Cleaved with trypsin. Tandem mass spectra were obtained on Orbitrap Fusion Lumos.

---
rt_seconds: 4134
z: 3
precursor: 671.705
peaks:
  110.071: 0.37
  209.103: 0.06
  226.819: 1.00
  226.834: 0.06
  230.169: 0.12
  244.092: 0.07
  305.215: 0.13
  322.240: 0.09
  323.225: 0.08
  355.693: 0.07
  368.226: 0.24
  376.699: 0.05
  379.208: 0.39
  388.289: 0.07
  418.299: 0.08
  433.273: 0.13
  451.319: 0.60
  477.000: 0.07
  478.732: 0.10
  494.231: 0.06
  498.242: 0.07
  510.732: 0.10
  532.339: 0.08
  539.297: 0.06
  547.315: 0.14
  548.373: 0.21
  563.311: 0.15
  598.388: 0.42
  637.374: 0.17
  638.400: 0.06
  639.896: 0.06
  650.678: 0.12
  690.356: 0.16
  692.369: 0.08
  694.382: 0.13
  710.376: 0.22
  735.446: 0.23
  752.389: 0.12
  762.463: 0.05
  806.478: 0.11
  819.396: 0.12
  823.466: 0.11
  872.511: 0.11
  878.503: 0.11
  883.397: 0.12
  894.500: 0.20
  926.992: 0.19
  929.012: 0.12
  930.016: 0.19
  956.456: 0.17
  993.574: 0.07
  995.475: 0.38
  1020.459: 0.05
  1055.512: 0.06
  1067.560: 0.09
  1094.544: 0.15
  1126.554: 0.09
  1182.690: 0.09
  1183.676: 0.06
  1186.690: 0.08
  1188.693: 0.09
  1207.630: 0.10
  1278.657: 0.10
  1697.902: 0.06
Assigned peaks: 110.071 -> immonium H | 244.092 -> int(GEG) | 305.215 -> intact tag | 368.226 -> y3++ | 451.319 -> y1 | 598.388 -> y2 | 735.446 -> y3 | 752.389 -> b3 | 806.478 -> y4 | 995.475 -> b6 | 1094.544 -> b7 | 1186.690 -> y8-H2O | 1207.630 -> b8 | 1278.657 -> b9
What it could be: {"(+304.21)-W(+31.99)TQGEGVIAHFK(+304.21)": "fairly high, 85%", "something else": "very low, 15%"}
Mods: a TMTpro tag on the N-terminus, dioxidation on W1 and a TMTpro tag on K12 | Formula: C80[13C]14H143N19[15N]4O25 | Calculated mass: 2012.0977 Da | Matched intensity: 33% | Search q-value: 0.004 | From protein: Cytochrome c domain-containing protein (Bd0284, Q6MR17) | Species: Bdellovibrio bacteriovorus | Residues whose order the peaks leave open: W1-Q3, G4-G6